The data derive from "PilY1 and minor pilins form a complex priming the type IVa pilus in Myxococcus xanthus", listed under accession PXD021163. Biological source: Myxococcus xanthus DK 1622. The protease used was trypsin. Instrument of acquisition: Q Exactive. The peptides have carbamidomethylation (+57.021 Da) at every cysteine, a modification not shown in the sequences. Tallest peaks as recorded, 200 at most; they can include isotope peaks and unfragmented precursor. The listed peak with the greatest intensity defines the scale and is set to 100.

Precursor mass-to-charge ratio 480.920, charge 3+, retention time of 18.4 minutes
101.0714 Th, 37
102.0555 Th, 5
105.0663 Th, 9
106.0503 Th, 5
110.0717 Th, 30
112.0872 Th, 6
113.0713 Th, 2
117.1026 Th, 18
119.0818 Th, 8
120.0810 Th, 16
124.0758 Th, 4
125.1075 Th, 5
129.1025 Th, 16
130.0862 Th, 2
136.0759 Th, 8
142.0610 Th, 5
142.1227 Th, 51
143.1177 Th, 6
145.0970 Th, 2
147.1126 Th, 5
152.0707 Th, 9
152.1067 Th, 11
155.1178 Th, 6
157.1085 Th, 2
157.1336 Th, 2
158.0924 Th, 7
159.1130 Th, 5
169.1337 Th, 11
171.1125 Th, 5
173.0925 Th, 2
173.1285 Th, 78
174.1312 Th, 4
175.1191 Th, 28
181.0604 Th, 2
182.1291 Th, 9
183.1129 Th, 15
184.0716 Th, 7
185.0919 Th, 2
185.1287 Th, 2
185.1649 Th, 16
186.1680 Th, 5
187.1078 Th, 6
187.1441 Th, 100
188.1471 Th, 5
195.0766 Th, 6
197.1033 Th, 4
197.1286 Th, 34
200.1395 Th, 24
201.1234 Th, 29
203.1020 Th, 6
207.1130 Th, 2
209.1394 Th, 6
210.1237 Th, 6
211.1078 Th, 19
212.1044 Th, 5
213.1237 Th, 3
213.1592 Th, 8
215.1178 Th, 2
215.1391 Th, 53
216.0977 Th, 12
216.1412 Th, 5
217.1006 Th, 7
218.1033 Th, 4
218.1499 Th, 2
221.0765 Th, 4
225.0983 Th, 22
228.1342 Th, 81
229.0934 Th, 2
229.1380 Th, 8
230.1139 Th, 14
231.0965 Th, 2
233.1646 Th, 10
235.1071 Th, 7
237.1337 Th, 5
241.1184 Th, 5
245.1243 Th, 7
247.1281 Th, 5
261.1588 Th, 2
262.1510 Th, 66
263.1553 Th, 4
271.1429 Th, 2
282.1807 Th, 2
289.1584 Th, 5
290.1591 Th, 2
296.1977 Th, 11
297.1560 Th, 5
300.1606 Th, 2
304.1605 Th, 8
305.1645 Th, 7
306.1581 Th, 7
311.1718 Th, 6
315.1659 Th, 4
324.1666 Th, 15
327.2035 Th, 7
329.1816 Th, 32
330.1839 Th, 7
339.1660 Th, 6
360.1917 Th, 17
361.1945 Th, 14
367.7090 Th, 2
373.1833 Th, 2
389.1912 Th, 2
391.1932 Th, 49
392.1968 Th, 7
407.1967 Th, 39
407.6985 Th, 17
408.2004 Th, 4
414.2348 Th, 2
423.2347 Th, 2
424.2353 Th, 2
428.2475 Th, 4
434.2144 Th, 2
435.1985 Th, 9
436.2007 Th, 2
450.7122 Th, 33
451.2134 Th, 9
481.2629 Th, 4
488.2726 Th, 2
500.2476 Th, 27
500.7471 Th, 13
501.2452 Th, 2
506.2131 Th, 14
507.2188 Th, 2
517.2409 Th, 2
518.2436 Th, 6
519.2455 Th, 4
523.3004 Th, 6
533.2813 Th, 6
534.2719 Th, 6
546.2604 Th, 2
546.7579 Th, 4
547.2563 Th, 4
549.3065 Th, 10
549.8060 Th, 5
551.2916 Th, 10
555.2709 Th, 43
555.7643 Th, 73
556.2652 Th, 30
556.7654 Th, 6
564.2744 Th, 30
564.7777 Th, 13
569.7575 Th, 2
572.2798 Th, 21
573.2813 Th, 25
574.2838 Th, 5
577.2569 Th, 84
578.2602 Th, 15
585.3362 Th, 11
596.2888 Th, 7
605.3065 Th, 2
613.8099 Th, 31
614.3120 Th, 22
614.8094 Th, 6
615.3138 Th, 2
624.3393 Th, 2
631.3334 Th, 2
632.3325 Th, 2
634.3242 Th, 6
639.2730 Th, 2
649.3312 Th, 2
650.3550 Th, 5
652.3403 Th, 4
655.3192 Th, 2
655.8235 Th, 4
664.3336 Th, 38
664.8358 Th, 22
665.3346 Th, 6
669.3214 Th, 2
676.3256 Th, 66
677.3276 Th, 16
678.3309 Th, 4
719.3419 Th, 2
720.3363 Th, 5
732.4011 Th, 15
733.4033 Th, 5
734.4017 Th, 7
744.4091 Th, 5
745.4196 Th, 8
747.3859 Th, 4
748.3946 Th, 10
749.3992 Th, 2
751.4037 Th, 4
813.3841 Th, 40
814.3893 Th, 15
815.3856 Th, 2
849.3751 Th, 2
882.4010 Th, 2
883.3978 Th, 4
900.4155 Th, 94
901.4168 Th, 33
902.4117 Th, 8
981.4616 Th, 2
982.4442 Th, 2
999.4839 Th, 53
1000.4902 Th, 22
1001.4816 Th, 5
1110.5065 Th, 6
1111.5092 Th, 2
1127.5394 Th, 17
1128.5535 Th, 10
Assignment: ITVQVSHVADESR, firm, 99%
Calculated mass: 1439.7369 Da
Share of listed intensity explained: 71%
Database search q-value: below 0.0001
From protein: Lipoprotein (MXAN_2270, Q1DA32)
Protein's organism: Myxococcus xanthus
Neutral mass: 1439.738 Da
Marked peaks: 101.0714 imm(Q), 102.0555 imm(E), 110.0717 imm(H), 112.0872 imm(R-NH3), 143.1177 internal VA-CO, 157.1085 y1-H2O, 158.0924 y1-NH3, 159.1130 internal VS-CO, 171.1125 internal VA, 173.1285 internal TV-CO, 174.1312 internal TV-CO isotope, 175.1191 y1, 183.1129 internal TV-H2O, 187.1078 internal VS, 187.1441 a2, 188.1471 a2 isotope, 197.1033 internal SH-CO, 197.1286 b2-H2O, 200.1395 internal VQ-CO, 201.1234 internal TV, 209.1394 internal HV-CO, 215.1391 b2, 216.1412 b2 isotope, 225.0983 internal SH, 228.1342 internal VQ, 229.1380 internal VQ isotope, 237.1337 internal HV, 245.1243 y2-NH3, 262.1510 y2, 263.1553 y2 isotope, 296.1977 b3-H2O, 297.1560 internal QVS-H2O, 306.1581 internal VSH-H2O, 311.1718 internal TVQ-H2O, 315.1659 internal QVS, 324.1666 internal VSH, 327.2035 internal VQV, 329.1816 internal TVQ, 330.1839 internal TVQ isotope, 373.1833 y3-H2O, 391.1932 y3, 392.1968 y3 isotope, 407.1967 y7++, 407.6985 y7++ isotope, 408.2004 y7++ 2nd isotope, 414.2348 internal VQVS, 423.2347 internal VSHV, 428.2475 internal TVQV, 450.7122 y8++, 451.2134 y8++ isotope, 500.2476 y9++, 500.7471 y9++ isotope, 501.2452 y9++ 2nd isotope, 555.2709 y10-H2O++, 555.7643 y10-NH3++, 556.2652 y10-NH3++ isotope, 556.7654 y10-NH3++ 2nd isotope, 564.2744 y10++, 564.7777 y10++ isotope, 577.2569 y5, 578.2602 y5 isotope, 613.8099 y11++, 614.3120 y11++ isotope, 614.8094 y11++ 2nd isotope, 615.3138 y11++ 3rd isotope, 655.8235 y12-NH3++, 664.3336 y12++, 664.8358 y12++ isotope, 665.3346 y12++ 2nd isotope, 676.3256 y6, 677.3276 y6 isotope, 678.3309 y6 2nd isotope, 748.3946 b7-NH3, 749.3992 b7-NH3 isotope, 813.3841 y7, 814.3893 y7 isotope, 815.3856 y7 2nd isotope, 882.4010 y8-H2O, 883.3978 y8-NH3, 900.4155 y8, 901.4168 y8 isotope, 999.4839 y9, 1000.4902 y9 isotope, 1110.5065 y10-NH3, 1111.5092 y10-NH3 isotope, 1127.5394 y10